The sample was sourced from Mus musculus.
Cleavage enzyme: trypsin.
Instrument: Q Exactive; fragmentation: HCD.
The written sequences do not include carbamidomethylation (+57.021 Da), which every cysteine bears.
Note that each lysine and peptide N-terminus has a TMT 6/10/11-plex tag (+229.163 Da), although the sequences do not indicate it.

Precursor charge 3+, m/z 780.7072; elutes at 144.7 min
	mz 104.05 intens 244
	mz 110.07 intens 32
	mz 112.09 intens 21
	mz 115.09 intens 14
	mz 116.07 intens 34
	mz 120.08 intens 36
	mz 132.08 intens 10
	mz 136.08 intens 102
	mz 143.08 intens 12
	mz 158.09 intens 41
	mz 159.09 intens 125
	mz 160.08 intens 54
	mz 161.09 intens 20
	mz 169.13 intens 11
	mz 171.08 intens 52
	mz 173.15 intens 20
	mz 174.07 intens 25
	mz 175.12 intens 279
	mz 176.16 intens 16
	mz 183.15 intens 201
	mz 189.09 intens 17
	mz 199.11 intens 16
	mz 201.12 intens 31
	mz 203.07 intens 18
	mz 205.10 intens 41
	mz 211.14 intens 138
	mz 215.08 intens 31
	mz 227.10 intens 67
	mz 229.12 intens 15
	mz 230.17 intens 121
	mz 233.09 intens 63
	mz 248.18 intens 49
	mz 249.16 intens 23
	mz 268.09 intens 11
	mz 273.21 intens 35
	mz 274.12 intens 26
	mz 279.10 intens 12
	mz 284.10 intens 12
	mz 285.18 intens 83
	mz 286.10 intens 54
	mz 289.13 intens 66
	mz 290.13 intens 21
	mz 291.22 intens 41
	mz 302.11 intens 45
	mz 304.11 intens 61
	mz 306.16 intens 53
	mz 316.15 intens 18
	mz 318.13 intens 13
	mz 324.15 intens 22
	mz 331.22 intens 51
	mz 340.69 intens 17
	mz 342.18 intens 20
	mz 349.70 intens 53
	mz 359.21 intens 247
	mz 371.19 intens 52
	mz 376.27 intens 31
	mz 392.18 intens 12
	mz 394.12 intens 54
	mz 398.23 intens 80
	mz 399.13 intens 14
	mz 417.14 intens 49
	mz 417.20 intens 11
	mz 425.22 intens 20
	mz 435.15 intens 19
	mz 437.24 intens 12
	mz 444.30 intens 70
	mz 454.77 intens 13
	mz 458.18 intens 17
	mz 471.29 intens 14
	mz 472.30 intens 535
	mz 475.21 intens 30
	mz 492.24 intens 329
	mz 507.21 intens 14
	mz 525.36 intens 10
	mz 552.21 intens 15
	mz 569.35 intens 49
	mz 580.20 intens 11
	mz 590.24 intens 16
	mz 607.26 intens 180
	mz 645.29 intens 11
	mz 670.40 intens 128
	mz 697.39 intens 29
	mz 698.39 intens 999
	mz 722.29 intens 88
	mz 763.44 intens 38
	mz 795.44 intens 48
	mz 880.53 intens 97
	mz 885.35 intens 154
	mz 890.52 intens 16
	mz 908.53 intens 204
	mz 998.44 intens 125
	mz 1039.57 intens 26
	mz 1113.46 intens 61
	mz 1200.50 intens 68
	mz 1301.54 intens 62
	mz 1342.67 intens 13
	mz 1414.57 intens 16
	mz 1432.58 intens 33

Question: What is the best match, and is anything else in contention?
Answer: ELPEPLMTSDLYDDWMR, probability 0.99

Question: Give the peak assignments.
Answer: [(104.05, "imm M"), (112.09, "imm R-NH3"), (136.08, "imm Y"), (158.09, "y1-NH3"), (159.09, "imm W"), (161.09, "int. TS-CO"), (171.08, "int. TS-H2O"), (175.12, "y1"), (183.15, "int. LP-CO"), (189.09, "int. TS"), (199.11, "int. PE-CO"), (201.12, "int. DL-CO"), (203.07, "int. SD"), (205.10, "int. MT-CO"), (211.14, "int. LP"), (215.08, "int. MT-H2O"), (227.10, "int. PE"), (229.12, "int. DL"), (230.17, "intact tag"), (233.09, "int. MT"), (274.12, "int. DW-CO"), (279.10, "int. YD"), (286.10, "int. TSD-H2O"), (289.13, "y2-NH3"), (290.13, "int. WM-CO"), (302.11, "int. DW"), (304.11, "int. TSD"), (306.16, "y2"), (316.15, "int. SDL"), (318.13, "int. WM"), (324.15, "int. PEP"), (331.22, "a1"), (342.18, "int. PLM"), (359.21, "b1"), (392.18, "int. DLY"), (394.12, "int. YDD"), (417.14, "int. DDW"), (417.20, "int. TSDL"), (435.15, "int. MTSD"), (437.24, "int. LPEP"), (444.30, "a2"), (472.30, "b2"), (475.21, "y3-NH3"), (492.24, "y3"), (507.21, "int. DLYD"), (569.35, "b3"), (580.20, "int. YDDW"), (590.24, "y4-NH3"), (607.26, "y4"), (645.29, "int. PLMTSD"), (670.40, "a4"), (698.39, "b4"), (722.29, "y5"), (795.44, "b5"), (880.53, "a6"), (885.35, "y6"), (890.52, "b6-H2O"), (908.53, "b6"), (998.44, "y7"), (1039.57, "b7"), (1113.46, "y8"), (1200.50, "y9"), (1301.54, "y10"), (1342.67, "b10"), (1414.57, "y11-H2O"), (1432.58, "y11")]